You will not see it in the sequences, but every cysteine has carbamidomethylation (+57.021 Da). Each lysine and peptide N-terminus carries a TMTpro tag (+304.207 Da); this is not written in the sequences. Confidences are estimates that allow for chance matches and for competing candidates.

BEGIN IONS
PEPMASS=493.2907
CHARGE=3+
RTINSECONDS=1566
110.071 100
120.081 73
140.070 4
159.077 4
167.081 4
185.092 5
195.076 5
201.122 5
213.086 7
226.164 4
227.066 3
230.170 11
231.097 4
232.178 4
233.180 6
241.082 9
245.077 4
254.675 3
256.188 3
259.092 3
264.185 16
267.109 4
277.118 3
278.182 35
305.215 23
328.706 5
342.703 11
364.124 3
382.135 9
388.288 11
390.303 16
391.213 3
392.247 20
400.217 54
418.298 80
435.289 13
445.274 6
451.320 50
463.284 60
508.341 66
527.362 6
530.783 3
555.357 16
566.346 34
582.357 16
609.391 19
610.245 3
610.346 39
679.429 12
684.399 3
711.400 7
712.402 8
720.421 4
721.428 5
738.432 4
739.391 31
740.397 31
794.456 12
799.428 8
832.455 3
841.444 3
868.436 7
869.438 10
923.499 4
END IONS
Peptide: IHEDLDK
Estimated probability: 85%
Also possible: LHEDLDK, 10%
Leucine and isoleucine cannot be told apart here.
Elemental formula: C53[13C]14H110N12[15N]4O20
Calculated monoisotopic mass: 1476.8433 Da
Mass error: +4.7 ppm
Bond coverage: 6 of 6
Measured neutral mass: 1476.850 Da
Identified fragments for the leading candidate: [(110.071, "H immonium"), (226.164, "y1++"), (227.066, "int. ED-H2O"), (245.077, "int. ED"), (267.109, "int. HE"), (278.182, "b2++"), (305.215, "tag ion"), (342.703, "b3++"), (364.124, "int. HED-H2O"), (382.135, "int. HED"), (390.303, "a1+"), (391.213, "b4-H2O++"), (400.217, "b4++"), (418.298, "b1+"), (451.320, "y1+"), (527.362, "a2+"), (530.783, "y6++"), (555.357, "b2+"), (566.346, "y2+"), (679.429, "y3+"), (684.399, "b3+"), (794.456, "y4+"), (799.428, "b4+"), (923.499, "y5+")]

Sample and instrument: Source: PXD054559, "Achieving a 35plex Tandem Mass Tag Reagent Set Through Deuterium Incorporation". The sample originates from Homo sapiens. Digest: trypsin. Dissociation method: HCD.